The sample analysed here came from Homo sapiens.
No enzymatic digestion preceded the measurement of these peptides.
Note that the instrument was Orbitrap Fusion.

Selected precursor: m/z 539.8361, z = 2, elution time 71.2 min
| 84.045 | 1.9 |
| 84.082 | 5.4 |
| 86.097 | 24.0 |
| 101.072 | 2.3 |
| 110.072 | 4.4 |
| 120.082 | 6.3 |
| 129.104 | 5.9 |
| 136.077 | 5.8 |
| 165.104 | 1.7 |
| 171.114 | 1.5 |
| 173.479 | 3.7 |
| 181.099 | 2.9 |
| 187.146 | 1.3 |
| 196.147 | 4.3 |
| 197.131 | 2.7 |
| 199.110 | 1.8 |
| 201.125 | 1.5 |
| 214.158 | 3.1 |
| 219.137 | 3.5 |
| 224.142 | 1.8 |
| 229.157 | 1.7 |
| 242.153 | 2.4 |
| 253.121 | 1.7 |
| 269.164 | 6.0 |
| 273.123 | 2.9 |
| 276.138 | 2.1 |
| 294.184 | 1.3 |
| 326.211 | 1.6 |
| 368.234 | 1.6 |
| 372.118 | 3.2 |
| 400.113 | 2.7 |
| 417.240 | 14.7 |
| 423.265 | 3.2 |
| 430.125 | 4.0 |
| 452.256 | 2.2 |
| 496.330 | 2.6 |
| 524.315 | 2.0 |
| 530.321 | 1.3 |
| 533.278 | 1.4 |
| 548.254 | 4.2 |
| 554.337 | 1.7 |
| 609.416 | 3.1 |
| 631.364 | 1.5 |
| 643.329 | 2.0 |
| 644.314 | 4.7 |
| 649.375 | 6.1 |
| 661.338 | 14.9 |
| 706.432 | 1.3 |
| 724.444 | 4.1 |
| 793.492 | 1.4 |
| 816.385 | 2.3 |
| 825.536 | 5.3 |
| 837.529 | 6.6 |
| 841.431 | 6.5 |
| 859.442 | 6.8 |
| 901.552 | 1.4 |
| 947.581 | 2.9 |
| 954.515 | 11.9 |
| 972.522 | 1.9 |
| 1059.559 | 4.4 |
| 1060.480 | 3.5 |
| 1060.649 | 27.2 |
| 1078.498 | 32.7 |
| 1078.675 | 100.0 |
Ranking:
1. QLLDIKVHL - high, 99%
Mass error: +2.8 ppm
Intensity explained: 44%
Backbone bonds with an ion: 7 of 8
Protein match: Keratin, type I cytoskeletal 27 (KRT27, Q7Z3Y8)
Protein positions: 373-381
Residues whose order the peaks leave open: Q1-L2
Explained peaks: 269.164: y2 | 368.234: y3 | 496.330: y4 | 609.416: y5 | 724.444: y6 | 837.529: y7 | 242.153: b2 | 947.581: b8 | 706.432: y6-H2O | 224.142: b2-H2O | 452.256: b4-H2O | 793.492: b7-NH3 | 101.072: a1 | 214.158: a2 | 1078.675: precursor | 84.045: immonium Q-NH3 | 84.082: immonium K-NH3 | 86.097: immonium L/I | 110.072: immonium H